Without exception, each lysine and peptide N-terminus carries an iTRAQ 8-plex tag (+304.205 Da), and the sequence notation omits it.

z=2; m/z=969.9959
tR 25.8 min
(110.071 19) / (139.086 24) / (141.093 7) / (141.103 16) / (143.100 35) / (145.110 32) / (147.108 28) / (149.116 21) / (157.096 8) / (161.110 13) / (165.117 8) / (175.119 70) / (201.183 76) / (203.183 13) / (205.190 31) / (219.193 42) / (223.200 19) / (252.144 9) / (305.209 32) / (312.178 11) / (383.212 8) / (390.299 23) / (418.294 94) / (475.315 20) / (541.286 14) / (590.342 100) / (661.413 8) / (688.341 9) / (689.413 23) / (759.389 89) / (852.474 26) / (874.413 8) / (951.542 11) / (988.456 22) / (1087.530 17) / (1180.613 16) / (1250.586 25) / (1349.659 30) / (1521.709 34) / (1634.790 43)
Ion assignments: {"y1 +R": 175.119, "y2 +H": 312.178, "y3 +A": 383.212, "y5 +GT": 541.286, "y6 +F": 688.341, "y7 +A": 759.389, "y8 +D": 874.413, "y9 +N": 988.456, "y10 +V": 1087.530, "y11 +Y": 1250.586, "y12 +V": 1349.659, "y14 +GD": 1521.709, "b1 +L": 418.294, "b2 +G": 475.315, "b3 +D": 590.342, "b4 +V": 689.413, "b5 +Y": 852.474, "b6 +V": 951.542, "b8 +ND": 1180.613, "a1": 390.299, "a4": 661.413, "imm(H)": 110.071, "whole tag": 305.209}
ID: LGDVYVNDAFGTAHR (90%)
Mods: only the fixed ones
Mass error: -6.7 ppm
Matched intensity: 62%
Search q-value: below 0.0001
Residues the ladder does not order: G11-T12

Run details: The biological material was derived from Acanthochromis polyacanthus. The sample: material: whole brain; time: juvenile, 5 weeks old; extract: protein, tryptic peptides, SCX fractionated; mixed channels: control and elevated CO2 (short-term, long-term, inter-generational) for sensitive and tolerant parental phenotypes. Proteins were subjected to digestion with trypsin. MS instrument: Q Exactive HF.